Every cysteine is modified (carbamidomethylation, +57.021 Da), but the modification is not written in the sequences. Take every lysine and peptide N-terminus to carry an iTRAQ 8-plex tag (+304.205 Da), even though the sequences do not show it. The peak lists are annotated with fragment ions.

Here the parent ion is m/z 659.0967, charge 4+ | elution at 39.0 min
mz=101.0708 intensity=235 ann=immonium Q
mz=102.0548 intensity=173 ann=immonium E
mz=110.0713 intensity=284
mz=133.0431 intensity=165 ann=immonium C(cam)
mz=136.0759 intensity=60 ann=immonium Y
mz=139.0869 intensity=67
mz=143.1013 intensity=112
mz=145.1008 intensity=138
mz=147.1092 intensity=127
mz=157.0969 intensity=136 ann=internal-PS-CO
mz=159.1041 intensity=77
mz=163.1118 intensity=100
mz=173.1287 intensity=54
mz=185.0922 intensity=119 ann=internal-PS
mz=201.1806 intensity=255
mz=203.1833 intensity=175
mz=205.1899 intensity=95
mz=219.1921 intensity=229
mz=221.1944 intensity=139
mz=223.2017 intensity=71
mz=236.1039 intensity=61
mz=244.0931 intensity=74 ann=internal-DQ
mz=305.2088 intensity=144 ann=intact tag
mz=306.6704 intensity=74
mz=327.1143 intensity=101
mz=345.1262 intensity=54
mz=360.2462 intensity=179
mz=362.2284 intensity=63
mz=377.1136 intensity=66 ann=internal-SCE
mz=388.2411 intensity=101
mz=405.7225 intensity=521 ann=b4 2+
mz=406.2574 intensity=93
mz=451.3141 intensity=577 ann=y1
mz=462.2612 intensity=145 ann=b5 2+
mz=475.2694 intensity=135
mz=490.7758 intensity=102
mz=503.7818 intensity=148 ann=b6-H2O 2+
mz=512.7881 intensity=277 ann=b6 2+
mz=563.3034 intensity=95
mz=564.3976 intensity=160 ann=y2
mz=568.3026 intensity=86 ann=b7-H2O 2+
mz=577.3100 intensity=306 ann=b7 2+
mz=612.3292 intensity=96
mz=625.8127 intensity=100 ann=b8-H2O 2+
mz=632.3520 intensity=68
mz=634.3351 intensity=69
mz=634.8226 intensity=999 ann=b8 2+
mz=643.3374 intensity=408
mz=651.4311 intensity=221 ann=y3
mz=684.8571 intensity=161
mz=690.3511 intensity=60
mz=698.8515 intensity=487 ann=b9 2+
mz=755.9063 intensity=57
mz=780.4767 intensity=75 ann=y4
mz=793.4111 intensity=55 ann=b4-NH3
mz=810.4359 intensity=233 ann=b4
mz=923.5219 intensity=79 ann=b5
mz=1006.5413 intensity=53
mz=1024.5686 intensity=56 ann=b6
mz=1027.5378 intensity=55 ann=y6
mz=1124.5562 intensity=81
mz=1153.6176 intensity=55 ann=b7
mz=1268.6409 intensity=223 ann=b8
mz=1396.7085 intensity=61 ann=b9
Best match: RYADLTEDQLPSCESLK, 99%
Modified residues: only the fixed ones | Molecular formula: C99[13C]14H185N29[15N]2O38S | Monoisotopic mass: 2632.3628 Da | Precursor mass error: -1.9 ppm | Share of listed intensity explained: 60% | Bonds covered: 11 of 16 | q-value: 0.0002 | Order not shown by the fragments: R1-D4, L10-P11, S12-C13

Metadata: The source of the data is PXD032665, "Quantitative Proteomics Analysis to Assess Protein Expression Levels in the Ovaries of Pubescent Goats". Sample source (organism): Capra hircus. The protease here was trypsin. Measurements were performed with Q Exactive HF as the instrument.